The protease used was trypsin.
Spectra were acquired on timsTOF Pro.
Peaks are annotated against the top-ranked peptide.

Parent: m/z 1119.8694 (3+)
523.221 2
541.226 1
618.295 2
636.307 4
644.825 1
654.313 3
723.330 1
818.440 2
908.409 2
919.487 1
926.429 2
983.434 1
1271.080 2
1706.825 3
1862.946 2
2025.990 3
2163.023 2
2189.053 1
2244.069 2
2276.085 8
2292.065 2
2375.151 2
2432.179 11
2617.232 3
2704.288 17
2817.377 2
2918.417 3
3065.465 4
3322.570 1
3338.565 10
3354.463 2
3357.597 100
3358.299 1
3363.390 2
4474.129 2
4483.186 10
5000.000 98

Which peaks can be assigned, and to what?
818.440: y7; 919.487: y8 +T; 1706.825: y15; 2025.990: y17 +YR; 2189.053: y18 +Y; 2276.085: y19 +S; 2375.151: y20 +V; 2432.179: y21 +G; 2617.232: y23 +NA; 2704.288: y24 +S; 2817.377: y25 +I; 2918.417: y26 +T; 3065.465: y27 +F; 541.226: b4; 654.313: b5 +I; 926.429: b8 +SNA; 523.221: b4-18; 636.307: b5-18; 723.330: b6-18; 908.409: b8-18; 3357.597: parent

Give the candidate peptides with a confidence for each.
EYFTISNAGVSYYRPGEEVEFTPLENFAK
Chance of being right: 0.99
Could also be: none in contention